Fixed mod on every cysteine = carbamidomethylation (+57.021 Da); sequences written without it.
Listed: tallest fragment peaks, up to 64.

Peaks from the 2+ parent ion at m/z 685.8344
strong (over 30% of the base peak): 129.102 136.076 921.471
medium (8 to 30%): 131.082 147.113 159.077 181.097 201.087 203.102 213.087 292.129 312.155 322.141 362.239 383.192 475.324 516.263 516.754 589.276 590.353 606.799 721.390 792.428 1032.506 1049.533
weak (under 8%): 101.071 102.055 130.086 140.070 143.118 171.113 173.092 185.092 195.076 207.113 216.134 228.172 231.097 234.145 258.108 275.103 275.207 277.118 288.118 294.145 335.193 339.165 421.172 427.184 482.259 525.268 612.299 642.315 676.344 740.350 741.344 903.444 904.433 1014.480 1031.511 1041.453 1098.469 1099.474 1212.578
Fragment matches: 147.113 y_1+, 275.207 y_2+, 362.239 y_3+, 475.324 y_4+, 590.353 y_5+, 721.390 y_6+, 792.428 y_7+, 921.471 y_8+, 1049.533 y_9+, 525.268 y_9++, 1212.578 y_10+, 606.799 y_10++, 642.315 y_11++, 159.077 b_2+, 322.141 b_3+, 129.102 y_1-H2O+, 130.086 y_1-NH3+, 904.433 y_8-NH3+, 1031.511 y_9-H2O+, 1032.506 y_9-NH3+, 516.263 y_9-H2O++, 516.754 y_9-NH3++, 131.082 a_2+, 294.145 a_3+, 173.092 internal-EA-CO, 201.087 internal-EA, 216.134 internal-SK, 258.108 internal-QE, 292.129 internal-YQ, 421.172 internal-YQE, 101.071 immonium Q, 102.055 immonium E, 136.076 immonium Y
Proposed peptides: {"SAYQEAMDISKK": "confident"}
Modified residues: none | Theoretical neutral mass: 1369.6548 Da | Mass error: -0.4 ppm | Cleavages seen: 11 of 11 | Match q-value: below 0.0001 | Protein match: 14-3-3 protein sigma (SFN, P31947) | Precursor neutral mass: 1369.654 Da | Residues whose order the peaks leave open: none

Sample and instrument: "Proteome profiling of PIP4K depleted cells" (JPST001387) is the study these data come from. The sample was obtained from Homo sapiens. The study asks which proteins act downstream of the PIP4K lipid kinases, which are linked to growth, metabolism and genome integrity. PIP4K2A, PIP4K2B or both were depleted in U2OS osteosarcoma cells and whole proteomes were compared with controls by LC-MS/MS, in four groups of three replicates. Enzymatic digestion was performed using trypsin. MS instrument: Q Exactive.